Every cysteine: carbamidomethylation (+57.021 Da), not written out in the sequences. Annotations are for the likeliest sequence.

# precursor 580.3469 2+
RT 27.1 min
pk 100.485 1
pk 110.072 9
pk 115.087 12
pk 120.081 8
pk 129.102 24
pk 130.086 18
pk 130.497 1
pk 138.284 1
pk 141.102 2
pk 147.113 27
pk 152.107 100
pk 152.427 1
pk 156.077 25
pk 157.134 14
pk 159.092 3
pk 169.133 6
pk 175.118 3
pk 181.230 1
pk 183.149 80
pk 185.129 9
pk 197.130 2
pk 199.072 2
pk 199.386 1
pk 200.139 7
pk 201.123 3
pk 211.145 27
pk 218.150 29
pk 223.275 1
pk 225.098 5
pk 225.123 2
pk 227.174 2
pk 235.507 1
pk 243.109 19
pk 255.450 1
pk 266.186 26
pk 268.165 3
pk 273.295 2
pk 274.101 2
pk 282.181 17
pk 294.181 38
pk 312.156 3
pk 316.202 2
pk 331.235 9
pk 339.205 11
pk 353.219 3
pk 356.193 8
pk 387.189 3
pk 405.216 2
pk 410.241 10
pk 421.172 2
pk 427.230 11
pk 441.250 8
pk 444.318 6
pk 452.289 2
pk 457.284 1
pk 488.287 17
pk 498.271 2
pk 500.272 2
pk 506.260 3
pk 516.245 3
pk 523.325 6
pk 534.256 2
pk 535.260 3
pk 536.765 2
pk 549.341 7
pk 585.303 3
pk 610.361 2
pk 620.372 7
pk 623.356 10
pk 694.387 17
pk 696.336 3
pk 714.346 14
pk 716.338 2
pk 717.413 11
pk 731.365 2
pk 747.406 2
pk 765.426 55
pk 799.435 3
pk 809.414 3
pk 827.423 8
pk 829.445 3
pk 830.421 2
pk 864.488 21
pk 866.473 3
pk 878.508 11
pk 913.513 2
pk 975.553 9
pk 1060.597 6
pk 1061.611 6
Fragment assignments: {"y1": 156.08, "y2": 243.11, "y3": 356.19, "y4": 427.23, "y5": 623.36, "y6": 694.39, "y7": 765.43, "y8": 878.51, "y9++": 488.29, "b2": 185.13, "b3": 282.18, "y2-H2O": 225.10, "a2": 157.13, "int AAK(cr)": 339.21, "int APIA": 353.22, "int AAK(cr)A": 410.24, "int IAAK(cr)": 452.29, "int PIAAK(cr)": 549.34, "H immonium": 110.07}
Candidate peptides:
  LAPIAAK(cr)ALSH, 0.90
Bond coverage: 9 of 10; Protein: Aconitate hydratase B (acnB, P36683); Species: Escherichia coli; Precursor neutral mass: 1158.679 Da; Specificity: one end was not made by the enzyme

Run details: Organism(s): Escherichia coli. Sample conditions: material: whole-cell protein; genotype: wild type; extract: crotonyl-lysine peptide enrichment. Protein digestion was performed with trypsin. The peptide ions were fragmented by HCD; the mass spectrometer was Q Exactive.